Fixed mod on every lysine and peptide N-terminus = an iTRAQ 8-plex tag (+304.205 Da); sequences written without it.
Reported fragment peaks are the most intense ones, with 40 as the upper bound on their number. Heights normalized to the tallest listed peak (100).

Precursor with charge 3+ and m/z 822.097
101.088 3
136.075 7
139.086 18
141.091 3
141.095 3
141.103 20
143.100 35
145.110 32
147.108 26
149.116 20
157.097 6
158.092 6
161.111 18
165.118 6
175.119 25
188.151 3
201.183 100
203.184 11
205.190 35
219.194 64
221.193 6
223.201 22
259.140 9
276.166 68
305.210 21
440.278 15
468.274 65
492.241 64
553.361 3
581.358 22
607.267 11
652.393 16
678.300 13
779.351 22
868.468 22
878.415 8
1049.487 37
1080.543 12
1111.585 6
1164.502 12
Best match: YLATDKDGNVTADSETR
Estimated confidence: 0.99
Mods: only the fixed ones
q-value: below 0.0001
Precursor neutral mass: 2463.269 Da
Order taken from the database: T4-D5, G8-N9, S14-E15
Labelled peaks: y2 276.166 | b1 468.274 | y4 492.241 | y10 1049.487 | y1 175.119 | b5 868.468 | b2 581.358 | y7 779.351 | intact tag 305.210 | b3 652.393 | a1 440.278 | y6 678.300 | y11 1164.502 | y5 607.267 | y2-17 259.140 | y8 878.415 | imm. Y 136.075 | y1-17 158.092 | a2 553.361

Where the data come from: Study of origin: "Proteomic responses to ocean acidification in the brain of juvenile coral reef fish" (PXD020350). The sample is from Acanthochromis polyacanthus. Conditions of this sample: material: whole brain; time: juvenile, 5 weeks old; extract: protein, tryptic peptides, SCX fractionated; mixed channels: control and elevated CO2 (short-term, long-term, inter-generational) for sensitive and tolerant parental phenotypes. The peptides result from digestion with trypsin. Analysis was carried out on Q Exactive HF.